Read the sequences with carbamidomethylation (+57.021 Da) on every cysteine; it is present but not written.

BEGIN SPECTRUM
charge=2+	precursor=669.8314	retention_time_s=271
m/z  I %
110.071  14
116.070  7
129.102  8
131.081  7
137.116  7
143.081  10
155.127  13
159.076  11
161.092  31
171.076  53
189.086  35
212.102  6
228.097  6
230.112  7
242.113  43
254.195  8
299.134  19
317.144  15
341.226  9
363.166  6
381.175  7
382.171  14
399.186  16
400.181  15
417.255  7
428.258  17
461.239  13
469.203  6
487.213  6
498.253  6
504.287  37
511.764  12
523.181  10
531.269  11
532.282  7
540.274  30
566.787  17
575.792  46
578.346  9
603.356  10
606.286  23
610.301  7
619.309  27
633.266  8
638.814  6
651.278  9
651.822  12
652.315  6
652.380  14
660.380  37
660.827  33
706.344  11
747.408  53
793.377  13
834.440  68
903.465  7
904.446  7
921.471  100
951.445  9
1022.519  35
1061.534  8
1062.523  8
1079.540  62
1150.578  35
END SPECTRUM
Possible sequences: {"TSAGTSSSGVSNRK": "very high"}
Mods: none | Error: -3.9 ppm | Share of listed intensity explained: 77% | Cleavages seen: 11 of 13 | Protein match: Histone-lysine N-methyltransferase 2A (KMT2A, Q03164) | Location: 722-735 | Observed mass: 1337.648 Da | Order taken from the database: N12-K14
Assignments: 129.102 y(1)-H2O | 131.081 int SA-CO | 159.076 int SA | 161.092 a(2) | 171.076 b(2)-H2O | 189.086 b(2) | 212.102 int AGT-H2O | 230.112 int AGT | 242.113 b(3)-H2O | 299.134 b(4)-H2O | 317.144 b(4) | 400.181 b(5)-H2O | 417.255 y(3) | 461.239 y(9)++ | 487.213 b(6)-H2O | 504.287 y(4) | 511.764 y(10)++ | 531.269 y(11)-H2O++ | 540.274 y(11)++ | 566.787 y(12)-H2O++ | 575.792 y(12)++ | 603.356 y(5) | 610.301 y(13)-H2O++ | 619.309 y(13)++ | 660.380 y(6) | 660.827 parent-H2O++ | 747.408 y(7) | 834.440 y(8) | 903.465 y(9)-H2O | 904.446 y(9)-NH3 | 921.471 y(9) | 1022.519 y(10) | 1061.534 y(11)-H2O | 1062.523 y(11)-NH3 | 1079.540 y(11) | 1150.578 y(12)

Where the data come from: The biological material was derived from Homo sapiens. Enzyme: trypsin. Fragmentation used: HCD.